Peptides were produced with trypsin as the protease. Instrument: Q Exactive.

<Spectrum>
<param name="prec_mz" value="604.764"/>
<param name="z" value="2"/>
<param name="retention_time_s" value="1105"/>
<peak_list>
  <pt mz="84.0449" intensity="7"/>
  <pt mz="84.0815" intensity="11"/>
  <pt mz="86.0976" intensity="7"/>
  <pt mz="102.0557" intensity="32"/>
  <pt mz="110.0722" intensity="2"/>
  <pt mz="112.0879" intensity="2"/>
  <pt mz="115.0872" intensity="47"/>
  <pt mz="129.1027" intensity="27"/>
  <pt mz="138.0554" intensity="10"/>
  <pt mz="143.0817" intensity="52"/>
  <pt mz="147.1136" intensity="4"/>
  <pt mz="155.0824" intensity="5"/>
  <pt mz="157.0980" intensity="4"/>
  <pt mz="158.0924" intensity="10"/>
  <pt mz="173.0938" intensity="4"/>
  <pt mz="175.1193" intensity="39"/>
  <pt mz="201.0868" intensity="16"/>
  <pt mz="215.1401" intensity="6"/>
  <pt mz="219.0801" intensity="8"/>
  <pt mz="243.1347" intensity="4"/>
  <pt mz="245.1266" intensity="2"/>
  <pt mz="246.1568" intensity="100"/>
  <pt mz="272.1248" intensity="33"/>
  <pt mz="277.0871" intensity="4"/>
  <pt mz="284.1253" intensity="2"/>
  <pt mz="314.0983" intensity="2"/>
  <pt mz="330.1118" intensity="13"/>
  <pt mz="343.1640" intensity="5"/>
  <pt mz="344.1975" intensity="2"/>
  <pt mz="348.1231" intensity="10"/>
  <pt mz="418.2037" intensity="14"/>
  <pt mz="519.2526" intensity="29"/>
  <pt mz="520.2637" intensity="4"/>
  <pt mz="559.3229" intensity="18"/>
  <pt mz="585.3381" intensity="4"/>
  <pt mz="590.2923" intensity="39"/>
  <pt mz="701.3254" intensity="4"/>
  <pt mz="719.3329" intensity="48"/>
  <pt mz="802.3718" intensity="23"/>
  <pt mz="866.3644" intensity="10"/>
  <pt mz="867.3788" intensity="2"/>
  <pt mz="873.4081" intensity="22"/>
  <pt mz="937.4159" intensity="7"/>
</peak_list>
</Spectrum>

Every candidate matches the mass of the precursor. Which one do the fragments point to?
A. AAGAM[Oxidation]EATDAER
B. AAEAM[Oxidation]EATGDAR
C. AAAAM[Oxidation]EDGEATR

B (AAEAM[Oxidation]EATGDAR). Counting the matched b and y ions gives 2 for A, 10 for B and 2 for C.

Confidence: secure
Peak identities: 84.0449 imm E-H2O, 102.0557 imm E, 112.0879 imm R-NH3, 115.0872 a2, 143.0817 b2, 155.0824 int AT-H2O, 158.0924 y1-NH3, 173.0938 int AT, 175.1193 y1, 201.0868 int AE, 219.0801 int AM[Oxidation], 246.1568 y2, 272.1248 b3, 277.0871 int M[Oxidation]E, 330.1118 int EAM[Oxidation]-H2O, 343.1640 b4, 348.1231 int EAM[Oxidation], 418.2037 y4, 519.2526 y5, 590.2923 y6, 701.3254 y7-H2O, 719.3329 y7, 802.3718 y8-CH4SO, 866.3644 y8, 873.4081 y9-CH4SO